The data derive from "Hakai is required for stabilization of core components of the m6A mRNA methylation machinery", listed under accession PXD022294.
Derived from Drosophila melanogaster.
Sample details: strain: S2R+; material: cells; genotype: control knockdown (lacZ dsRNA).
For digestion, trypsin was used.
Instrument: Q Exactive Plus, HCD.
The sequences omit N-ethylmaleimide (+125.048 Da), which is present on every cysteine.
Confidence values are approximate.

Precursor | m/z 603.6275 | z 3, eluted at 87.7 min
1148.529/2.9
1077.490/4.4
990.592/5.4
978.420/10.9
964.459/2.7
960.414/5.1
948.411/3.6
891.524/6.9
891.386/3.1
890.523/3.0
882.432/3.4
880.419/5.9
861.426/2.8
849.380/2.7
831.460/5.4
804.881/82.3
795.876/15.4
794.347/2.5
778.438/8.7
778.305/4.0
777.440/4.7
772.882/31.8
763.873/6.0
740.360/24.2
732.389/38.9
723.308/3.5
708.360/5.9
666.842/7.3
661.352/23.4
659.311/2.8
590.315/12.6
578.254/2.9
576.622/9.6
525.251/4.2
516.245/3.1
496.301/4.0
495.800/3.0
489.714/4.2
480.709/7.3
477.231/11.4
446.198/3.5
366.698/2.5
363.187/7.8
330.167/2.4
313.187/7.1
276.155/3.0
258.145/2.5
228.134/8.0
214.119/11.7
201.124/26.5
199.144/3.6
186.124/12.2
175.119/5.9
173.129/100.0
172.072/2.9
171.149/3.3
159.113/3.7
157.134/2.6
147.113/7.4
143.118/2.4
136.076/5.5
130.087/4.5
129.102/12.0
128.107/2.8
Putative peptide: SLEM(ox)ERESVAALNSEK
Certainty: confident
Mods: oxidation on M4 | Chemical formula: C73H125N21O30S | Theoretical neutral mass: 1807.8622 Da | Precursor error: -0.8 ppm | Intensity explained: 75% | Bond coverage: 13 of 15 | Species: Drosophila melanogaster | Measured neutral mass: 1807.861 Da
Peak assignments:
129.102	y1-H2O
130.087	y1-NH3
147.113	y1
173.129	a2
201.124	b2
228.134	int(LN)
258.145	y2-H2O
276.155	y2
330.167	b3
363.187	y3
366.698	y7++
446.198	b7++
477.231	y4
480.709	b8-H2O++
489.714	b8++
590.315	y5
661.352	y6
666.842	y12++
708.360	y13-CH4SO++
732.389	y7
740.360	y13++
772.882	y14-CH4SO++
795.876	y14-H2O++
804.881	y14++
831.460	y8
861.426	y15++
891.386	b7
960.414	b8-H2O
978.420	b8
1077.490	b9
1148.529	b10